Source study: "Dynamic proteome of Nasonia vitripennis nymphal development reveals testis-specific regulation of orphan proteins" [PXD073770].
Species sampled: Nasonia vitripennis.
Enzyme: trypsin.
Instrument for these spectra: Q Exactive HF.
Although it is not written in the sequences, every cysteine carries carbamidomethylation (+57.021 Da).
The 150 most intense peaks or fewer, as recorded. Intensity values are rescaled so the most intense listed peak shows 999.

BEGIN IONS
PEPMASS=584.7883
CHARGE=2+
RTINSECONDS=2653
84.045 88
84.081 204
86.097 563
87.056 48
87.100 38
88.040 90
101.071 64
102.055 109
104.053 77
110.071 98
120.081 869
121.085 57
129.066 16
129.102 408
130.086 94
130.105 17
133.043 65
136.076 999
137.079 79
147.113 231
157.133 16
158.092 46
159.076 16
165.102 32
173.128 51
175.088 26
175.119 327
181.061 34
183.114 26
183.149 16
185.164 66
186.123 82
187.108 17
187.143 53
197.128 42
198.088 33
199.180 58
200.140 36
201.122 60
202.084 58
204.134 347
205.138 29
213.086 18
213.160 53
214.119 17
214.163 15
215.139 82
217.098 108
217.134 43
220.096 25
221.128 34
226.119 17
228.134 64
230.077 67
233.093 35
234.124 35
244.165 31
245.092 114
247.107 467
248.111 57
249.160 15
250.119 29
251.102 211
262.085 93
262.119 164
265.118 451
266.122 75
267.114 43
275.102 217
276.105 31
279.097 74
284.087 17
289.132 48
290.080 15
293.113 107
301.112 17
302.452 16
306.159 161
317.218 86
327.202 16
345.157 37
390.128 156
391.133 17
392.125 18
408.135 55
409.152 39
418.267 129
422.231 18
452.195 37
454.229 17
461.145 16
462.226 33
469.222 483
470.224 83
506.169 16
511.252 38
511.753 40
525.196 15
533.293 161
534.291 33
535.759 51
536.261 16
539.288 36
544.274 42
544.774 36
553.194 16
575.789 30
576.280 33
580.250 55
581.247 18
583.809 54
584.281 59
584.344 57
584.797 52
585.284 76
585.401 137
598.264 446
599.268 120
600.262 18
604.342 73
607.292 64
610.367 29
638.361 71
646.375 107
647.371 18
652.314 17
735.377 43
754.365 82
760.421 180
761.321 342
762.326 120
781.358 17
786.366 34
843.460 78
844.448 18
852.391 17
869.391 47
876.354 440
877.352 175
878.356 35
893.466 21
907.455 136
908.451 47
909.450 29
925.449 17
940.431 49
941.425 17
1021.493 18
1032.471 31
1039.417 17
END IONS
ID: FNM(+15.99)NLDTLGK
Confidence: very high
Modifications: oxidation on M3; Error: +2.3 ppm; Intensity explained: 34%; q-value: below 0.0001; Protein match: Putative odorant binding protein 9 (OBP09, G8B1L4); Protein positions: 89-98; Protein's organism: Nasonia vitripennis
Peaks accounted for: 84.08 is imm K-NH3; 86.10 is imm L/I; 87.06 is imm N; 87.10 is imm L/I 13C; 88.04 is imm D; 104.05 is imm M; 120.08 is imm F; 121.09 is imm F 13C; 129.10 is y1-H2O; 130.09 is y1-NH3; 130.11 is y1-H2O 13C; 147.11 is y1; 186.12 is y2-H2O; 187.11 is y2-NH3; 204.13 is y2; 205.14 is y2 13C; 234.12 is a2; 245.09 is b2-NH3; 262.12 is b2; 317.22 is y3; 345.16 is b3-CH4SO; 392.13 is b3-NH3; 409.15 is b3; 418.27 is y4; 422.23 is y8-CH4SO²⁺; 454.23 is y8²⁺; 506.17 is b4-NH3; 511.25 is y9²⁺; 511.75 is y9²⁺ 13C; 533.29 is y5; 534.29 is y5 13C; 646.38 is y6; 760.42 is y7; 843.46 is y8-CH4SO; 907.46 is y8; 908.45 is y8 13C; 909.45 is y8 13C2; 1021.49 is y9
Looks chimeric with: EYDYEYMR (2+), giving 175.12 is y1; 293.11 is b2; 306.16 is y2; 469.22 is y3; 598.26 is y4; 876.35 is y6; 1039.42 is y7